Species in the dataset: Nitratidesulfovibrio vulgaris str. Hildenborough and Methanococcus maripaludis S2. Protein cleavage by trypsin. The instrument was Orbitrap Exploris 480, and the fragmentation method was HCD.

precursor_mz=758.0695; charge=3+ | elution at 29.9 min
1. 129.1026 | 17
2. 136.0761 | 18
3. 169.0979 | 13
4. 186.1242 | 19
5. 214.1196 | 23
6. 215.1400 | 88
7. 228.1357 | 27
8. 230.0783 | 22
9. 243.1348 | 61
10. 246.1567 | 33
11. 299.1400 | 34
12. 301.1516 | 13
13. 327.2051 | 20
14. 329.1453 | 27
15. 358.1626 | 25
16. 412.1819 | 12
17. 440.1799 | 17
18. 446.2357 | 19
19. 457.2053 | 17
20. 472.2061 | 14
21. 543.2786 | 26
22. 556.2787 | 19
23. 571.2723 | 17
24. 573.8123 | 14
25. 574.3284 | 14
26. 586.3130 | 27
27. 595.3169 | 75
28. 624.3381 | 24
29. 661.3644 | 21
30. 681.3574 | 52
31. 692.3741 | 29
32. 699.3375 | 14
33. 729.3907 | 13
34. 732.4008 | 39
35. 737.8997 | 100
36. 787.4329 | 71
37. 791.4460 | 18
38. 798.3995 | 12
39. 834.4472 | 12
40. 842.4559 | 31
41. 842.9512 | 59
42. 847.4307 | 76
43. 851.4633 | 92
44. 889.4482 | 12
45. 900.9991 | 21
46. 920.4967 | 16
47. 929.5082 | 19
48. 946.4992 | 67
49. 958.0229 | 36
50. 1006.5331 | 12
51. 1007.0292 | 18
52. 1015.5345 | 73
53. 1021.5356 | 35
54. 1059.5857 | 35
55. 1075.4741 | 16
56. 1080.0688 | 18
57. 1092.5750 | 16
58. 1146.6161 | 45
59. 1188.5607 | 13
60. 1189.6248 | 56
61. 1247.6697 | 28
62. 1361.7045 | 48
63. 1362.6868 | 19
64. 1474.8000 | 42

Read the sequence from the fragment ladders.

For precursor m/z 758.0695 and charge 3+: neutral mass 2271.187 Da.

Stepping through the y ions from the C-terminus, beginning from water plus a proton (19.018):
y2 246.1567: +227.1389 = a gap, perhaps A + R, or L/I + N, or Q + V
y4 446.2357: +200.0790 = a gap, perhaps A + E, or C + P
y5 574.3284: +128.0927 = K
y6 661.3644: +87.0360 = S
y7 732.4008: +71.0364 = A
y8 847.4307: +115.0299 = D
y9 946.4992: +99.0685 = V
y10 1059.5857: +113.0865 = L/I
y11 1146.6161: +87.0304 = S
y12 1247.6697: +101.0536 = T
y13 1361.7045: +114.0348 = N
y14 1474.8000: +113.0955 = L/I
From the last y ion up to MH+: 797.39 = an unread stretch

b ladder, starting at 1.007 for a proton, read from the N-terminus:
b2 243.1348: +242.1275 = a gap, perhaps E + L/I, or K + N
b3 358.1626: +115.0278 = D
b ion 472.2061: +114.0435 = a mass that would fit N, or G + G
b ion 571.2723: +99.0662 = V
b ion 699.3375: +128.0652 = Q
b ion 798.3995: +99.0620 = V

Result: (242.1275 Da)D(114.0435 Da)VQVLNTSLVDASK(200.0790 Da)(227.1389 Da), incomplete where a mass is shown. Mass does not tell L from I, so L stands for either.

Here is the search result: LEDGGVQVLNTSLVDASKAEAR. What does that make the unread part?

LE accounts for the 242.1275 gap (calc. 242.127).
GG accounts for the 114.0435 gap (calc. 114.043).
AE accounts for the 200.0790 gap (calc. 200.080).
AR accounts for the 227.1389 gap (calc. 227.138).
Peptide mass: 2271.171 Da (calculated).

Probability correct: 0.99
Assignments: 737.8997 (y14++); 851.4633 (y16++); 215.1400 (a2); 847.4307 (y8); 1015.5345 (y20++); 787.4329 (y15++); 946.4992 (y9); 243.1348 (b2); 842.9512 (y16-NH3++); 681.3574 (y13++); 1361.7045 (y13); 1146.6161 (y11); 1474.8000 (y14); 732.4008 (y7); 958.0229 (y19++); 1059.5857 (y10); 246.1567 (y2); 842.4559 (y16-H2O++); 1247.6697 (y12); 228.1357 (internal-VQ); 329.1453 (internal-DGGV); 543.2786 (a6); 358.1626 (b3); 624.3381 (y12++); 214.1196 (internal-GGV); 230.0783 (internal-DGG); 661.3644 (y6); 900.9991 (y17++); 327.2051 (internal-VQV); 446.2357 (y4); 929.5082 (y18++); 1007.0292 (y20-NH3++); 571.2723 (b6); 920.4967 (y18-H2O++); 699.3375 (b7); 574.3284 (y5); 472.2061 (b5); 573.8123 (y11++); 729.3907 (y14-NH3++); 798.3995 (b8); 1006.5331 (y20-H2O++)
Likely interfering peptide: YYPATEVSFSVPR (2+), giving 692.3741 (y6); 791.4460 (y7); 1021.5356 (y9); 1092.5750 (y10); 1189.6248 (y11)